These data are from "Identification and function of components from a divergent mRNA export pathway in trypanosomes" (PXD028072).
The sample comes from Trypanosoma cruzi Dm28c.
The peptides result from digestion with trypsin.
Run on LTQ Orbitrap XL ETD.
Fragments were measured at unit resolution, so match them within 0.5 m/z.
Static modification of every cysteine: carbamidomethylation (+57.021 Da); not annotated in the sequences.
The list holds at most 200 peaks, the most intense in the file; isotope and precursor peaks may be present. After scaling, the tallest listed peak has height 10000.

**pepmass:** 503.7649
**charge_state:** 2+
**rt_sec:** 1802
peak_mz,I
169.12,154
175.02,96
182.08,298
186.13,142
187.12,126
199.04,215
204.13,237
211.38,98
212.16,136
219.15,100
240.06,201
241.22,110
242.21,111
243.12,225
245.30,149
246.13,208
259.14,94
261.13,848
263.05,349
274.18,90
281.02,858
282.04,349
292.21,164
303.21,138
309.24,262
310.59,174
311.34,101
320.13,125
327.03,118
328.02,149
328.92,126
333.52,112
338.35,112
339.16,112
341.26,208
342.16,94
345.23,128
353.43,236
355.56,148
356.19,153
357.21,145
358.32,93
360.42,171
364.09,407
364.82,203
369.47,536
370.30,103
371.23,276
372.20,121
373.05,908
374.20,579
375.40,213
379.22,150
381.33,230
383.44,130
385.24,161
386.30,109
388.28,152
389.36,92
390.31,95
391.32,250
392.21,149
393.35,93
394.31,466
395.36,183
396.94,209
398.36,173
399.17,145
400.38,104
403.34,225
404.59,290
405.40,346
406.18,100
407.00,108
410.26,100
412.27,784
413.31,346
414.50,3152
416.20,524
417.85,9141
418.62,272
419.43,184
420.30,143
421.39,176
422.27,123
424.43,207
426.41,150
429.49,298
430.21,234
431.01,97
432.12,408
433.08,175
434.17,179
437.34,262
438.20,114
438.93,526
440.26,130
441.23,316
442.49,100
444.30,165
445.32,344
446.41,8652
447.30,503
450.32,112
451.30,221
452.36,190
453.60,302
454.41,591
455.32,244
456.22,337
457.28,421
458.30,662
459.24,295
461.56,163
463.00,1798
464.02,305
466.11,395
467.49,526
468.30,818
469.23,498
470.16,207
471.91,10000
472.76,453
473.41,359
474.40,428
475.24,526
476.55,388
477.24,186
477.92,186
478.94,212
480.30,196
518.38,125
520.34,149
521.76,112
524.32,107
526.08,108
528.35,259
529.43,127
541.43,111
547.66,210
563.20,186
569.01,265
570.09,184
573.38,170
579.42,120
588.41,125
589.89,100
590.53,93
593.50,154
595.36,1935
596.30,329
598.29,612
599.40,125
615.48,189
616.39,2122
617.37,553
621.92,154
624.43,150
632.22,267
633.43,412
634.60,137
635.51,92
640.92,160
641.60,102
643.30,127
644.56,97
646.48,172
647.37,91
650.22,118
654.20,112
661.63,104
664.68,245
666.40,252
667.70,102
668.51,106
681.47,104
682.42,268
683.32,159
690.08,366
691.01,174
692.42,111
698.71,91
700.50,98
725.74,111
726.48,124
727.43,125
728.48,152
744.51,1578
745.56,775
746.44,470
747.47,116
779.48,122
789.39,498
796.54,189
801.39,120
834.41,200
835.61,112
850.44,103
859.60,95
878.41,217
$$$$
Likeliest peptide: DM[+15.9949]KELLGGK - highly likely, 95%
Bonds covered: 6 of 8 | Protein's organism: Trypanosoma cruzi
Assigned peaks:
y2 204.13
y3 261.13
b2 263.05
b3-H2O or y7^2 373.05
b3 391.32
y8^2 446.41
y6 616.39
y6+i 617.37
b5 633.43
b5+i 634.60
y7 744.51
y7+i 745.56